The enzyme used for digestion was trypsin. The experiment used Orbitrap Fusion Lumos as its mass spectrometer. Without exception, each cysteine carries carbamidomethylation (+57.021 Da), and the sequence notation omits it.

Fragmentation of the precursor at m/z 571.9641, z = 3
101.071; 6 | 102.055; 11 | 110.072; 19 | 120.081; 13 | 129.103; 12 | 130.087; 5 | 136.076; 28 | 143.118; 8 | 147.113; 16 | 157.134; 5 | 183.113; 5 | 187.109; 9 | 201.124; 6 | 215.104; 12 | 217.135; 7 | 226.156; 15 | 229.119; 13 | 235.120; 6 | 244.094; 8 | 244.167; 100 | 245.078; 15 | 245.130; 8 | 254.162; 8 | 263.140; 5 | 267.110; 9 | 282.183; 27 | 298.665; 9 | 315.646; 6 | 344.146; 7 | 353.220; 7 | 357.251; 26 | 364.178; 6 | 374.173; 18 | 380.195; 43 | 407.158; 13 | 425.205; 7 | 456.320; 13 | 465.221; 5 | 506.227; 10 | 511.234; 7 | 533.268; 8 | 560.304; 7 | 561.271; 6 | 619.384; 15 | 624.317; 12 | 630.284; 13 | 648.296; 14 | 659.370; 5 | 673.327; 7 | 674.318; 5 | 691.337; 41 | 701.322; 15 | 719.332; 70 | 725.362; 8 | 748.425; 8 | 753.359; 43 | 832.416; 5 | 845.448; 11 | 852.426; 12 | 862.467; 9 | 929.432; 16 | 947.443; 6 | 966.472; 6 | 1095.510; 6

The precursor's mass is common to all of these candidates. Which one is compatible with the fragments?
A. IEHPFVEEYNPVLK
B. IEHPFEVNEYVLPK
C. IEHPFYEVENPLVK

Answer: B (IEHPFEVNEYVLPK). A count of matched b and y ions gives 6 for A, 13 for B and 4 for C.

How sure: near certain, 99%
Ions assigned:
147.11  y1
244.17  y2
357.25  y3
456.32  y4
619.38  y5
748.43  y6
862.47  y7
380.20  b3
624.32  b5
753.36  b6
852.43  b7
966.47  b8
1095.51  b9
129.10  y1-H2O
130.09  y1-NH3
226.16  y2-H2O
845.45  y7-NH3
725.36  a6
201.12  int EV-CO
217.14  int PF-CO
229.12  int EV
235.12  int HP
244.09  int NE
245.13  int PF
263.14  int YV
267.11  int EH
374.17  int PFE
407.16  int NEY
506.23  int VNEY
511.23  int EHPF
102.06  imm(E)
110.07  imm(H)
120.08  imm(F)
136.08  imm(Y)